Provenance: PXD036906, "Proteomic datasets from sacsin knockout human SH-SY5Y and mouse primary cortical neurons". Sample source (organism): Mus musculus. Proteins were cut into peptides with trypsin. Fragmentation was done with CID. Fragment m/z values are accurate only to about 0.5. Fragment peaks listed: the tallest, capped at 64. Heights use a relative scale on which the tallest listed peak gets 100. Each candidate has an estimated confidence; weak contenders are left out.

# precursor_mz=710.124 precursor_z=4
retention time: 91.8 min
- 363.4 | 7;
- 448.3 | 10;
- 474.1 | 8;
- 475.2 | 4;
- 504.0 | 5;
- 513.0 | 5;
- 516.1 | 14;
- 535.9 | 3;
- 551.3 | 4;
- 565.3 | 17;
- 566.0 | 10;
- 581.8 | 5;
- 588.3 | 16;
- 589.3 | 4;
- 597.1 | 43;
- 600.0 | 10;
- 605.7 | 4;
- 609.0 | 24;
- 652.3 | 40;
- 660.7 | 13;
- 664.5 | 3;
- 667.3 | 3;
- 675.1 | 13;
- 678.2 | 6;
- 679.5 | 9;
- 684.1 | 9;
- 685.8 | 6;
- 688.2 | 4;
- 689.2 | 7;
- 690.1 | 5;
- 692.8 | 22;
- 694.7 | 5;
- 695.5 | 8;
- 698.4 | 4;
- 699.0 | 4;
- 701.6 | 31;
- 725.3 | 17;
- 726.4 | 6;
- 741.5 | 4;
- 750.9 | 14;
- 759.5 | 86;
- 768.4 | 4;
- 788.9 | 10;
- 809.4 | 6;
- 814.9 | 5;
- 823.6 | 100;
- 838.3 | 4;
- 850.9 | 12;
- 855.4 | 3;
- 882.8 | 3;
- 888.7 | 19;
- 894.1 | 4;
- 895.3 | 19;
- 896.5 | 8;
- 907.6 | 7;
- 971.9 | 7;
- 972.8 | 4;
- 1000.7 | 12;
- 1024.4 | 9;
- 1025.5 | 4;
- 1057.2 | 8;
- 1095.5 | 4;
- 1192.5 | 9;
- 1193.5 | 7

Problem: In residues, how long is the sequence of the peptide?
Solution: Number of residues: 20.

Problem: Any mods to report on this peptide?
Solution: Yes. Mods: a TMT 6/10/11-plex tag on the N-terminus and a TMT 6/10/11-plex tag on K1.

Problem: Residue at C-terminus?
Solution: R, that is, arginine.

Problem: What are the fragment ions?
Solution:
  448.3 y7^2+
  474.1 y3
  565.3 b6^2+
  588.3 y4
  589.3 y4 iso1
  597.1 y10^2+
  609.0 b7^2+
  652.3 y11-18^2+ or y11-17^2+
  660.7 y11^2+
  698.4 b2-18
  725.3 y5
  726.4 y5 iso1
  759.5 b9^2+
  788.9 b17^3+
  823.6 b10^2+
  850.9 b18^3+
  888.7 b19^3+
  895.3 y7 or y15-18^2+
  907.6 b12^2+
  971.9 b13^2+
  1000.7 b14^2+
  1024.4 y8
  1025.5 y8 iso1
  1057.2 b15^2+
  1095.5 y9
  1192.5 y10
  1193.5 y10 iso1

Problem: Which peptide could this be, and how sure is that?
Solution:
1. [TMT6plex]-K[TMT6plex]ENAEVSWDQPAEGLHNWIR (confident)

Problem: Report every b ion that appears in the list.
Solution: b6, b7, b9, b10, b12, b13, b14, b15, b17, b18 and b19.

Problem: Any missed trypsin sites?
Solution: After K1; 1 in total.

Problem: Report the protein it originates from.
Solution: Mitochondrial 10-formyltetrahydrofolate dehydrogenase (Aldh1l2, Q8K009), residues 228 to 247.

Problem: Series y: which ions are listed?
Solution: y3, y4, y5, y7, y8, y9, y10 and y11.